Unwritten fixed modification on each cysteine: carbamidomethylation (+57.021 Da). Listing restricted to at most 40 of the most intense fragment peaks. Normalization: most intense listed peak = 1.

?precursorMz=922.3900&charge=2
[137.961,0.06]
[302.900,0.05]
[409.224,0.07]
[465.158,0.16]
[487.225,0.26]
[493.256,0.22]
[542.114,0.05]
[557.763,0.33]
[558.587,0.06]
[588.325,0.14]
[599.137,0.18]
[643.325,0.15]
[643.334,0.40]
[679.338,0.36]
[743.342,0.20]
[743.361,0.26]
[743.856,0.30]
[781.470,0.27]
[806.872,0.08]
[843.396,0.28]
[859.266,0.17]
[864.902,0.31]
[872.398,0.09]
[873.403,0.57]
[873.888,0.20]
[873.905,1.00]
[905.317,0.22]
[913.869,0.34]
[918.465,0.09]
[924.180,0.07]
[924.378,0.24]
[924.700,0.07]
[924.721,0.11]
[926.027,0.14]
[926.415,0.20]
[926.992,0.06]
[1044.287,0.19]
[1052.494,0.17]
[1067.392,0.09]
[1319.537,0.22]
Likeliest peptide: Y(ph)DEELEGERPHSFR (90%)
Modifications: phosphorylation on Y1
Formula: C76H111N22O30P
Monoisotopic mass: 1842.7574 Da
Bond coverage: 5 of 13
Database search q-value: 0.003
Precursor neutral mass: 1842.765 Da
Residues the ladder does not order: Y1-D2, E3-L5, G7-R9, P10-H11, S12-R14
Matched peaks: 873.905 [prec-H3PO4++ 13C]; 873.403 [prec-H3PO4++]; 643.334 [y5]; 913.869 [prec-NH3++]; 557.763 [y9++]; 743.856 [y12++ 13C]; 743.361 [y12++]; 493.256 [y8++]; 599.137 [b4-H2O]; 859.266 [b6]; 409.224 [y3]

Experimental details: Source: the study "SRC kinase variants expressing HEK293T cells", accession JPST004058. Species of origin: Homo sapiens. The sample: strain: HEK293T; material: cell lysate; extract: TiO2 phosphopeptide enrichment. The peptides result from digestion with trypsin.